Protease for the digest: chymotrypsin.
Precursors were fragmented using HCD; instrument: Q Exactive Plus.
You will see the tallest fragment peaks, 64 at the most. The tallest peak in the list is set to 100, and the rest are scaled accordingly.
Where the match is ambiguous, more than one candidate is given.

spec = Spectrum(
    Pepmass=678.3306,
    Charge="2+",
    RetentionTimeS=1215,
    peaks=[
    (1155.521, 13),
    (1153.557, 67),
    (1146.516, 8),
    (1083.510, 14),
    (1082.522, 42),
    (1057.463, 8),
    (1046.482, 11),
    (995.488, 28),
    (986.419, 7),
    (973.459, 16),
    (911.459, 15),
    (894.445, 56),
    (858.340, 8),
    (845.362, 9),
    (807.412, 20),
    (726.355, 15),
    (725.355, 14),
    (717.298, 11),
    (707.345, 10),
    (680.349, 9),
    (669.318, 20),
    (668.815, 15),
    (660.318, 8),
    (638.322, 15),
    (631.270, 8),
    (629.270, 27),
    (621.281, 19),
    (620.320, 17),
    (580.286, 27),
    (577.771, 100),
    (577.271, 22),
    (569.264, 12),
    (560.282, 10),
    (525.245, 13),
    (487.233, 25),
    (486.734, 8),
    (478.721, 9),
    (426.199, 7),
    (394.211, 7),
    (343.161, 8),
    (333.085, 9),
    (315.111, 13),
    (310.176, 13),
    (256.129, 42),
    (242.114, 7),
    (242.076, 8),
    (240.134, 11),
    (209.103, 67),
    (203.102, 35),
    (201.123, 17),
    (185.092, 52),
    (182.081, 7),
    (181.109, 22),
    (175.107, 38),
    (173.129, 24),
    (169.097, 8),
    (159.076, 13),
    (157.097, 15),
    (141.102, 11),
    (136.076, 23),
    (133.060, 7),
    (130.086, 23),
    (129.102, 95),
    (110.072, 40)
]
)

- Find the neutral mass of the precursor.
  1354.647 Da, which is the difference m/z − 1.00728 multiplied by 2.

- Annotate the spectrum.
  [(182.081, "y1"), (580.286, "y4"), (807.412, "y6"), (894.445, "y7"), (995.488, "y8"), (1082.522, "y9"), (1153.557, "y10"), (203.102, "b2"), (185.092, "b2-H2O"), (256.129, "b3-H2O"), (343.161, "b4-H2O"), (175.107, "a2"), (669.318, "p-H2O++"), (136.076, "imm(Y)")]

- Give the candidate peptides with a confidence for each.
  TTASTSQVRQNY [99%]

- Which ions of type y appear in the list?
  y1, y4, y6, y7, y8, y9 and y10.

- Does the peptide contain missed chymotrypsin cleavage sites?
  No site was missed.

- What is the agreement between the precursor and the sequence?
  The m/z should be 678.3311 in theory, so the error is -0.8 ppm.

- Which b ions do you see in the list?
  b2.